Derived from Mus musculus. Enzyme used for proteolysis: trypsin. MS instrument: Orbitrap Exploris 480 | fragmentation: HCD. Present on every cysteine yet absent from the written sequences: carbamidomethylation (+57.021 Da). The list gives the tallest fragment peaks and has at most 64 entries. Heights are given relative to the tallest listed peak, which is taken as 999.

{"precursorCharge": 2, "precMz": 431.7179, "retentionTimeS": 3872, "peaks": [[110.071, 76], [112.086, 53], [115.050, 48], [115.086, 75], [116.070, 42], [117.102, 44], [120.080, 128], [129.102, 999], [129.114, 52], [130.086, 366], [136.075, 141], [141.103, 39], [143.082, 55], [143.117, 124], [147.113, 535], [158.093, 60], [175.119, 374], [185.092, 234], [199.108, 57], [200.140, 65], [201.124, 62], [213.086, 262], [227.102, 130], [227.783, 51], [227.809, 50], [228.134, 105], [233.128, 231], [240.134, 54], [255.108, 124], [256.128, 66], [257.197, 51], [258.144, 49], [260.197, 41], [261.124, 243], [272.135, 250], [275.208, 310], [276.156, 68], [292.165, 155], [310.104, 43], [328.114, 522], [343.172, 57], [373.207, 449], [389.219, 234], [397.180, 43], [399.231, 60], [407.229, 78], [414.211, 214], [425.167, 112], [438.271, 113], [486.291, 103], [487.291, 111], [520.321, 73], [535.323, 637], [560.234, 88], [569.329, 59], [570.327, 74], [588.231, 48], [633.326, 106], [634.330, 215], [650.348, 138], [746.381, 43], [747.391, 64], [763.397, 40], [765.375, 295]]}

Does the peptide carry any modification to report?
No, nothing to report.

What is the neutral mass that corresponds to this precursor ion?
That works out to 861.421 Da: (m/z − 1.00728) × 2.

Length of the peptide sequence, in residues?
Length: 7 residues.

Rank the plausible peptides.
PDDPYKK - 0.99

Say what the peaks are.
* 129.102 = y1-H2O
* 130.086 = y1-NH3
* 136.075 = immonium Y
* 147.113 = y1
* 185.092 = a2
* 213.086 = b2
* 257.197 = y2-H2O
* 275.208 = y2
* 310.104 = b3-H2O
* 328.114 = b3
* 389.219 = int. PYK
* 425.167 = b4
* 438.271 = y3
* 535.323 = y4
* 560.234 = a5
* 588.231 = b5
* 633.326 = y5-NH3
* 650.348 = y5
* 765.375 = y6

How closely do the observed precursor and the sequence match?
Taking 431.7189 as the calculated m/z, the error equals -2.3 ppm.